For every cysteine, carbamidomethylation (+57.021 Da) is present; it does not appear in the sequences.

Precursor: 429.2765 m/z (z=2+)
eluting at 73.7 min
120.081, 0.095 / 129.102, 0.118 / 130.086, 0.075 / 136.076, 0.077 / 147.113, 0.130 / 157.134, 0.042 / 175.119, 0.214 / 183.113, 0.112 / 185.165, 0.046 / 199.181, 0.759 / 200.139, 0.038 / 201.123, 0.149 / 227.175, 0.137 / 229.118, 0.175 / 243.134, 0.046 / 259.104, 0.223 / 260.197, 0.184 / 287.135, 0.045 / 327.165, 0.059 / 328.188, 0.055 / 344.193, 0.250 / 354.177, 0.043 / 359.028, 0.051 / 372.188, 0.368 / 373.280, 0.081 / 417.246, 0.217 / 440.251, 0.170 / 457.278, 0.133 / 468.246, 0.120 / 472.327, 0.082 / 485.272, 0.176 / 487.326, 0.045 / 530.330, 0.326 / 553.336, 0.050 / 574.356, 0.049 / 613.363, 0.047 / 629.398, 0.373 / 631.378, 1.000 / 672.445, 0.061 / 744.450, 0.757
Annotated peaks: y1 +K (147.113); y2 +L (260.197); y3 +L (373.280); y4 +N (487.326); y5 +S (574.356); y6 +G (631.378); b2 +IL (227.175); b5 +GSN (485.272); y1-H2O (129.102); y1-NH3 (130.086); y6-H2O (613.363); b5-NH3 (468.246); a2 (199.181); a5 (457.278); int(GSN) (259.104); int(LGSN) (372.188)
Best hit: ILGSNLLK, probability 99%
Modified residues: none; Monoisotopic mass: 856.5382 Da; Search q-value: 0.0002; Species: Helicobacter cinaedi; Stretches of unproven order: none
Probable co-eluting peptide: LDVLLER [z=2] - y1 (175.119); b2 (229.118); b3 (328.188); y3 (417.246); y4 (530.330); y5 (629.398)

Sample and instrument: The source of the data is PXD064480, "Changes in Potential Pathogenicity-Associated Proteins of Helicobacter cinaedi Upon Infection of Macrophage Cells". The sample is from Helicobacter cinaedi CCUG 18818 = ATCC BAA-847. Experimental condition: strain: ATCC BAA-847. Proteolysis was carried out with trypsin. For these measurements the instrument was Q Exactive HF.